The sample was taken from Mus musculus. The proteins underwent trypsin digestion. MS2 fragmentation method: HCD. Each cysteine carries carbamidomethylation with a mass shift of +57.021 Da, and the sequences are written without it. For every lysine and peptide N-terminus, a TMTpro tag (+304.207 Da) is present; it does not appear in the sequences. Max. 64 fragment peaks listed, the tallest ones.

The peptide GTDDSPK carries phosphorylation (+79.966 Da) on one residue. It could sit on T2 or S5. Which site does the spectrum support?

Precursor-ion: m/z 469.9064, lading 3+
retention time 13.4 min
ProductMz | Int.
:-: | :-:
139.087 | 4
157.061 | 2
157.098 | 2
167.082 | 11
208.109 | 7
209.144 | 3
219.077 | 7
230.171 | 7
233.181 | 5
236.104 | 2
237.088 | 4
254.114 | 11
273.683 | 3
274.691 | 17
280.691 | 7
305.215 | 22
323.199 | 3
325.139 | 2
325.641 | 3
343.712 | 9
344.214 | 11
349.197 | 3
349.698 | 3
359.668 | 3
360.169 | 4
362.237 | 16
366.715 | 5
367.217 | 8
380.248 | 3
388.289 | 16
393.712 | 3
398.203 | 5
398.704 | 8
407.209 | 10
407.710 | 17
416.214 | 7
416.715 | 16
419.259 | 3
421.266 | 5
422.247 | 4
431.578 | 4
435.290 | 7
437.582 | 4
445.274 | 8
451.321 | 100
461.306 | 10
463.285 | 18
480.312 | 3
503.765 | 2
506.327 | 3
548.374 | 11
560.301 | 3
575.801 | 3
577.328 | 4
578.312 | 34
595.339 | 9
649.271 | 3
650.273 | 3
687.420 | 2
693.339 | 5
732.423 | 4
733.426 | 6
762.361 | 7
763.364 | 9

A fit to b2+ at 463.285, b3+ at 578.312 and b4+ at 693.339 is obtained with S5 and not with T2. It is on S5, making the peptide GTDDS[Phospho]PK.

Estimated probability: 99%
Annotation: y1+ (451.321); y2+ (548.374); y2++ (274.691); b1+ (362.237); b2+ (463.285); b3+ (578.312); b4+ (693.339); y4-H3PO4+ (732.423); y4-H3PO4++ (366.715); b2-H2O+ (445.274); b3-H2O+ (560.301); b5-H3PO4+ (762.361); a2+ (435.290); intact tag (305.215)